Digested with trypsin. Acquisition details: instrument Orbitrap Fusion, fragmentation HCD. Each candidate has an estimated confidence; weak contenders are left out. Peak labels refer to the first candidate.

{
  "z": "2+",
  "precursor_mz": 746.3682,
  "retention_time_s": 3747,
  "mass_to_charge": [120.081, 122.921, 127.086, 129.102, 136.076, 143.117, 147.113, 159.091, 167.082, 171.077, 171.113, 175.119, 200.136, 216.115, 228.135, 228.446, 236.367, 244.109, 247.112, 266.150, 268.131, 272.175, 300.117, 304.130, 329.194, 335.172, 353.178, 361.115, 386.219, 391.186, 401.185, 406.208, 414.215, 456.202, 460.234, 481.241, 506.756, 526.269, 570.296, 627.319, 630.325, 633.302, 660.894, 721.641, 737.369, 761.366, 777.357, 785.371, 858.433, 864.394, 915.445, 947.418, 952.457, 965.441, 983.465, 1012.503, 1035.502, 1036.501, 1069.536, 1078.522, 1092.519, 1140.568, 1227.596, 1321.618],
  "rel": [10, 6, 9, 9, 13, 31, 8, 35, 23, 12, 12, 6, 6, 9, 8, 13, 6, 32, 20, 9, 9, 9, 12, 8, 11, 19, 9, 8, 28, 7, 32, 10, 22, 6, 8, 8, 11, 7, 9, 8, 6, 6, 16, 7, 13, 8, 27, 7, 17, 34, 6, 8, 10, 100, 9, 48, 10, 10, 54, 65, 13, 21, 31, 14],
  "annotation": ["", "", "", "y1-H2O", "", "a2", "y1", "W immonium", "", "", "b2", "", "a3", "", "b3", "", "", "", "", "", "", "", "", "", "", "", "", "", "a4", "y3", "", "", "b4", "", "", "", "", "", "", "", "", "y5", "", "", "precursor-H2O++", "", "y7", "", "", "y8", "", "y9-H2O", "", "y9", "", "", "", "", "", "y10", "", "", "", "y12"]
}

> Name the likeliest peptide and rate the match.
GIGWITSGSLEDEK [high]

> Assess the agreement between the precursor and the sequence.
Computed m/z 746.3699, giving -2.3 ppm error.

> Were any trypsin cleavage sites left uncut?
None.

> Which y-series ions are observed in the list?
y1, y3, y5, y7, y8, y9, y10 and y12.

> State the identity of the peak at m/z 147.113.
The ion y1 gives the peak at m/z 147.113; it corresponds to the last residue (K), charge 1+.